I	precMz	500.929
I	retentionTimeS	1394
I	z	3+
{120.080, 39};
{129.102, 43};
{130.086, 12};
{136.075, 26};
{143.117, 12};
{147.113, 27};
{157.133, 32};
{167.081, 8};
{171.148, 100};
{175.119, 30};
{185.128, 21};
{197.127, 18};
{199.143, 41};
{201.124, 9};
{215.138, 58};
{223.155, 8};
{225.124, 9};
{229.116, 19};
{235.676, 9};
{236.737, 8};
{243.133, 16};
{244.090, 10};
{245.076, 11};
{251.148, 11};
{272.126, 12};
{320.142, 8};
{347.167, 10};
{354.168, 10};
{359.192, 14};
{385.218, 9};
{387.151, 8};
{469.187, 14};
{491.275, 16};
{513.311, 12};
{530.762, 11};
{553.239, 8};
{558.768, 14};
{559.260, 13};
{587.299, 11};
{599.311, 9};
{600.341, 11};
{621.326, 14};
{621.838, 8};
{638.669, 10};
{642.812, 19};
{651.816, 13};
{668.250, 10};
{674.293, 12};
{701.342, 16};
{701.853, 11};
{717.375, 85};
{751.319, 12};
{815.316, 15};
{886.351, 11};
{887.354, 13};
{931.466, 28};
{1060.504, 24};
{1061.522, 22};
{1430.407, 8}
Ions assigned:
- 147.113: y1+ +K
- 491.275: y4+ +KSE
- 717.375: y6+ +PE
- 359.192: y6++
- 931.466: y8+ +DV
- 1060.504: y9+ +E
- 530.762: y9++
- 587.299: y10++ +I
- 651.816: y11++ +E
- 701.342: y12++ +V
- 199.143: b2+ +VV
- 129.102: y1-H2O+
- 130.086: y1-NH3+
- 642.812: y11-H2O++
- 171.148: a2+
Candidates:
1) VVEIEDVPEKSEK, 99%
Molecular formula: C65H109N15O25 | Monoisotopic mass: 1499.7719 Da | Source protein: E2F-associated phosphoprotein (CELE_F48E8.2, Q09395) | Protein positions: 113-125 | Species: Caenorhabditis elegans | Order taken from the database: D6-V7, P8-E9, K10-E12

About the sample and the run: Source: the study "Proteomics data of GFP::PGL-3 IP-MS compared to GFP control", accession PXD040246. Sample from Caenorhabditis elegans. The sample: material: embryos; treatment: heat stress (26 °C); extract: GFP-Trap immunoprecipitation. The proteins underwent trypsin digestion. Instrument = Orbitrap Exploris 480; fragmentation = HCD.